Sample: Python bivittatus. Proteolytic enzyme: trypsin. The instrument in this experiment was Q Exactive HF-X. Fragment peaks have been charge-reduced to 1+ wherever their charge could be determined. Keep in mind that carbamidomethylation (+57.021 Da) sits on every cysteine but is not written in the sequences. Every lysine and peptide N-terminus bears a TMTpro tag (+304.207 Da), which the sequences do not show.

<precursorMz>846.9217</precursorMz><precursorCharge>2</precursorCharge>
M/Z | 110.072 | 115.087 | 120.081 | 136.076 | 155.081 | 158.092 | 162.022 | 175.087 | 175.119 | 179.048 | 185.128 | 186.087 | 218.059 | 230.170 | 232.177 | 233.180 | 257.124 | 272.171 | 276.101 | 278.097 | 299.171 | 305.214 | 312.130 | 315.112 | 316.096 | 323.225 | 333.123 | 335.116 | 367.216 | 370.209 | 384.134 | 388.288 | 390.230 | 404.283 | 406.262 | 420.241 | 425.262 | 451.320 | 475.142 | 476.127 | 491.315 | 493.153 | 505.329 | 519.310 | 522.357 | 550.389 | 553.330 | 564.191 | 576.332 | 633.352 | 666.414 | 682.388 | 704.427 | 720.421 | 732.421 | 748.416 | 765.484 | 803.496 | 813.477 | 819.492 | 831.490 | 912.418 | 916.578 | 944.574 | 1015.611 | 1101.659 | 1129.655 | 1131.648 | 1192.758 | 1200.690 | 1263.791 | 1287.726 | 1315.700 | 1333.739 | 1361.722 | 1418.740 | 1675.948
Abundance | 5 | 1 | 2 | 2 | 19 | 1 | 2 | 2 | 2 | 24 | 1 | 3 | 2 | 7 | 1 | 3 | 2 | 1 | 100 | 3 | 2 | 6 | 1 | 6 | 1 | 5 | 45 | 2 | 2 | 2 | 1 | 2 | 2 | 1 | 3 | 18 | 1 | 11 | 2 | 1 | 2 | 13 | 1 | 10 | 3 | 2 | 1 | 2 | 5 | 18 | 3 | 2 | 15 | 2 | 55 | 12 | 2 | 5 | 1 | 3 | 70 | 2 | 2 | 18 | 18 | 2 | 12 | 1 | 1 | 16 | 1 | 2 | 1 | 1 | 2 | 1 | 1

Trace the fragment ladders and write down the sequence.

In neutral form, the 2+ precursor at m/z 846.9217 has a mass of 1691.829 Da.

y-ion series, C-terminus onward, starting at 19.018 (water plus a proton):
y1 179.048: +160.030 = C(+57.02)
y2 276.101: +97.053 = P
y3 333.123: +57.022 = G
y4 493.153: +160.030 = C(+57.02)
y5 564.191: +71.038 = A
What is left from the last y ion to MH+: 1128.65 = a gap of unknown composition

b ladder as read from the N-terminus, with a proton (1.007) as the base:
b1 420.241: +419.234 = D with the terminal +304.21
b2 519.310: +99.069 = V
b3 576.332: +57.022 = G
b4 633.352: +57.020 = G
b5 732.421: +99.069 = V
b6 831.490: +99.069 = V
b7 944.574: +113.084 = L/I
b8 1015.611: +71.037 = A
b9 1129.655: +114.044 = N
b10 1200.690: +71.035 = A

Spectrum assigned to DVGGVVLANACGPC (calc. 1691.830 Da). Caveat: nothing in these steps tells L from I.

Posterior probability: 0.99
Matched peaks:
155.081	int. GP
158.092	int. AN-CO
179.048	y1
185.128	int. LA
186.087	int. AN
218.059	int. CG
257.124	int. ANA
276.101	y2
299.171	int. LAN
305.214	tag ion
315.112	y3-H2O
333.123	y3
370.209	int. LANA
420.241	b1
475.142	y4-H2O
491.315	a2
493.153	y4
519.310	b2
564.191	y5
576.332	b3
633.352	b4
704.427	a5
732.421	b5
803.496	a6
813.477	b6-H2O
831.490	b6
916.578	a7
944.574	b7
1015.611	b8
1101.659	a9
1129.655	b9
1200.690	b10